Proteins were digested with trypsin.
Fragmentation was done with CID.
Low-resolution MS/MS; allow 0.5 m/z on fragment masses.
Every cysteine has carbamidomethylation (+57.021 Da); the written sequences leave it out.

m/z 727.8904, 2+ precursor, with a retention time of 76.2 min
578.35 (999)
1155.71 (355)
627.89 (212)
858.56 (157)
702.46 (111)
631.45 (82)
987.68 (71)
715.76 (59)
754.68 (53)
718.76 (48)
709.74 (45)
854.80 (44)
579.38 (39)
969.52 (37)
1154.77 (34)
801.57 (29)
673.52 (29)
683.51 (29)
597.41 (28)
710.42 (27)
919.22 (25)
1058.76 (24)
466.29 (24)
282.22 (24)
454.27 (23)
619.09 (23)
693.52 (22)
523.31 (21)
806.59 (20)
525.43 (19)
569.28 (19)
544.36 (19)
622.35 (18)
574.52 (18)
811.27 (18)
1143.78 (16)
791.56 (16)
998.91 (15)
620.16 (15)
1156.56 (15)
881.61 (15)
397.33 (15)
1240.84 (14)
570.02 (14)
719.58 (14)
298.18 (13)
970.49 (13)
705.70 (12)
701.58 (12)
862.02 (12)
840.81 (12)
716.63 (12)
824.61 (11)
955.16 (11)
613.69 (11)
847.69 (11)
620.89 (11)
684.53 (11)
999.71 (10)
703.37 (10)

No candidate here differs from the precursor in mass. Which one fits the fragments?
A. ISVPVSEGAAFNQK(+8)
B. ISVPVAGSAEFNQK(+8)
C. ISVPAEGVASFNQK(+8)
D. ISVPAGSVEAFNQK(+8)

C = ISVPAEGVASFNQK(+8).

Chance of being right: 99%
Matched peaks:
282.22  b3-H2O
578.35  y11²⁺
597.41  b6
619.09  y12-H2O²⁺
627.89  y12²⁺
631.45  y5
702.46  y6
703.37  y6 iso1
801.57  y7
806.59  b9-H2O
858.56  y8
969.52  y9-H2O
970.49  y9-H2O iso1
987.68  y9
1154.77  b12-H2O
1155.71  y11
1156.56  y11 iso1